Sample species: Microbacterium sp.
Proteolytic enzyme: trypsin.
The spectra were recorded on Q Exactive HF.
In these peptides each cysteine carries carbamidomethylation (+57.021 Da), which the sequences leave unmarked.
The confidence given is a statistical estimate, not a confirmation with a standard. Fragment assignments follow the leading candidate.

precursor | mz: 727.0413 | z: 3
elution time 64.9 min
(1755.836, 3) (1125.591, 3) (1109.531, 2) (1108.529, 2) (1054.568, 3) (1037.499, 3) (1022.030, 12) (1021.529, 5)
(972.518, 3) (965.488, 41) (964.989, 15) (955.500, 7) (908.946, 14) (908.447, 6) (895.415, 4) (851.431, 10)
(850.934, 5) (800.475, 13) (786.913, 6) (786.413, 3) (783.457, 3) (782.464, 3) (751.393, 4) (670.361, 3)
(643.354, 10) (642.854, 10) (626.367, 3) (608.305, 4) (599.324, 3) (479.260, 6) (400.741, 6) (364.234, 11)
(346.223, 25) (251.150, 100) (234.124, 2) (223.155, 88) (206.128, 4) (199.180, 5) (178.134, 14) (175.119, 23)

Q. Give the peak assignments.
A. y1 175.12, y7 800.48, y7 2+ 400.74, y9 972.52, y13 2+ 642.85, y16 2+ 786.41, y17 2+ 850.93, y18 2+ 908.45, y19 2+ 964.99, y20 2+ 1021.53, b2 251.15, b3 364.23, b4 479.26, b5 608.31, b8 895.42, b10 1037.50, b11 1108.53, y5-NH3 599.32, y6-NH3 670.36, y7-H2O 782.46, y7-NH3 783.46, y9-NH3 955.50, y10-NH3 1054.57, y11-NH3 1125.59, b3-H2O 346.22, a2 223.16, y13 2+ isotope 643.35, y16 2+ isotope 786.91, y17 2+ isotope 851.43, b11 isotope 1109.53

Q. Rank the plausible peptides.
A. HLIDEATDAAAVGDLAGLRDR
Confidence: firm, 99%
Next best: nothing close

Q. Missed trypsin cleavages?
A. Yes, 1: after R19.

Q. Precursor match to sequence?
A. The computed m/z is 727.0416; the error is therefore -0.4 ppm.

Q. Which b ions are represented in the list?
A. b2, b3, b4, b5, b8, b10 and b11.